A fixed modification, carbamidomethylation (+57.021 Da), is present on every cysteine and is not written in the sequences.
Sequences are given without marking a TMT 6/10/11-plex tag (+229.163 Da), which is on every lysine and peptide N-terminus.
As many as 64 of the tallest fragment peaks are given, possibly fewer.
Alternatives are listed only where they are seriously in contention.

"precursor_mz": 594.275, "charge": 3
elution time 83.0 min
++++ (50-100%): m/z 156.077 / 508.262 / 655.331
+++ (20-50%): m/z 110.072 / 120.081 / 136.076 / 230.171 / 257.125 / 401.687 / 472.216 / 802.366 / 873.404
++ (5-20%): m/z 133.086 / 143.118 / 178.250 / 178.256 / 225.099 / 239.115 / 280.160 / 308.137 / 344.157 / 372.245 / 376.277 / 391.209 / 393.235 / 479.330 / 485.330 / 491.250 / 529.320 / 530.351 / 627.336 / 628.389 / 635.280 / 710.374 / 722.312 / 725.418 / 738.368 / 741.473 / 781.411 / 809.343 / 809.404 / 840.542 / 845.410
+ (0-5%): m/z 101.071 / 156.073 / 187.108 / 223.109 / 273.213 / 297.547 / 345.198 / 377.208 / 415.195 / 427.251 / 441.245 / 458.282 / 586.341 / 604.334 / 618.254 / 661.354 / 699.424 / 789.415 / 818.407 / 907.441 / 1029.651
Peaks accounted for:
| m/z | ion |
|---|---|
| 156.08 | y1 +H |
| 257.13 | y2 +T |
| 344.16 | y3 +S |
| 415.20 | y4 +A |
| 472.22 | y5 +G |
| 635.28 | y6 +Y |
| 722.31 | y7 +S |
| 809.34 | y8 +S |
| 393.24 | b1 +Y |
| 508.26 | b2 +D |
| 655.33 | b3 +F |
| 802.37 | b4 +M(+15.99) |
| 873.40 | b5 +A |
| 239.12 | y2-H2O |
| 738.37 | b4-CH4SO |
| 809.40 | b5-CH4SO |
| 627.34 | a3 |
| 845.41 | a5 |
| 187.11 | internal-VS |
| 110.07 | Imm-H |
| 120.08 | Imm-F |
| 136.08 | Imm-Y |
| 230.17 | cleaved tag |
Likeliest peptide: YDFM(+15.99)AVSSYGASTH (99%)
PTMs: oxidation on M4
Elemental formula: C76[13C]4H114N17[15N]O26S
Intensity explained: 66%
Bonds covered: 13 of 13
Source protein: Hypoxanthine phosphoribosyltransferase (Dhaf_1437, B8FNW6)
Peptide ends: one end was not made by the enzyme
Order taken from the database: none

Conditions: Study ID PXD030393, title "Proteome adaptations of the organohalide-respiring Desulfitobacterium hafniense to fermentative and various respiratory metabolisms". Species of origin: Desulfitobacterium hafniense DCB-2. Experimental condition: strain: DCB-2; material: cells; extract: OFF-Gel peptide fraction; fraction: 04. Proteolysis was carried out with trypsin. The peptide ions were fragmented by HCD; the mass spectrometer was Orbitrap Fusion Lumos.